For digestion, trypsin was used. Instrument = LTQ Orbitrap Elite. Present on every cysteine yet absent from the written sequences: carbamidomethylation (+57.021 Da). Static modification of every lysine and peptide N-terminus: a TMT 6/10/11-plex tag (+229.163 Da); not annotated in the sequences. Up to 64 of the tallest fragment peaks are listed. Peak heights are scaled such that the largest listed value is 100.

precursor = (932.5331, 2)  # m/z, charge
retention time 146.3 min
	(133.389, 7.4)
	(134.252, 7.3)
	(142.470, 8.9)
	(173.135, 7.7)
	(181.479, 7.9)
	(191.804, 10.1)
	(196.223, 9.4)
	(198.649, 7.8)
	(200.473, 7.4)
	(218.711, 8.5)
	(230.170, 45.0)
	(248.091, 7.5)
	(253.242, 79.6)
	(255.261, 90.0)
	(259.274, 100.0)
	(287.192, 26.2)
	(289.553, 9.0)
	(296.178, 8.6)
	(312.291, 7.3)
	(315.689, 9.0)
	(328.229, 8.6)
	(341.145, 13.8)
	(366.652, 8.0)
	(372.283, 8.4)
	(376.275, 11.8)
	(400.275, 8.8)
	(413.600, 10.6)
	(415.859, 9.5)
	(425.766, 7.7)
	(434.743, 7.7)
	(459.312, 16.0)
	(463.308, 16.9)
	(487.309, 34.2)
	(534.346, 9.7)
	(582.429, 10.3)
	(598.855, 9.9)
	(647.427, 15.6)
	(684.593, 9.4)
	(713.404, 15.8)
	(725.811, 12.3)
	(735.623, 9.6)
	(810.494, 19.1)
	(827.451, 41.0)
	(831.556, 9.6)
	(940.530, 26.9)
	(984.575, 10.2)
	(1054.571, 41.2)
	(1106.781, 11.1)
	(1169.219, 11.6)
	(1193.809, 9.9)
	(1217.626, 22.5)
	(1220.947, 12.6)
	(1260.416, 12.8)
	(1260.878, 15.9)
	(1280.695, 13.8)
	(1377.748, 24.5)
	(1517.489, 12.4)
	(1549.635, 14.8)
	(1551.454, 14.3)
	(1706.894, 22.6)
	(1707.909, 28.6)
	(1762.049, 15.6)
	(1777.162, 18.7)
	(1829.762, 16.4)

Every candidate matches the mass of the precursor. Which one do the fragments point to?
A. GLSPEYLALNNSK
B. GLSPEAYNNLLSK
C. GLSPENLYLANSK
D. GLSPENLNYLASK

Option D, GLSPENLNYLASK. Matched b and y ions per candidate: 8 for A, 8 for B, 10 for C and 15 for D.

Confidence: 0.99
What each peak is:
230.17 → tag ion
287.19 → b1
341.15 → int PEN
372.28 → a2
376.28 → y1
400.28 → b2
459.31 → a3
463.31 → y2
487.31 → b3
534.35 → y3
647.43 → y4
713.40 → b5
810.49 → y5
827.45 → b6
940.53 → b7
1054.57 → b8
1217.63 → b9
1280.70 → y9
1377.75 → y10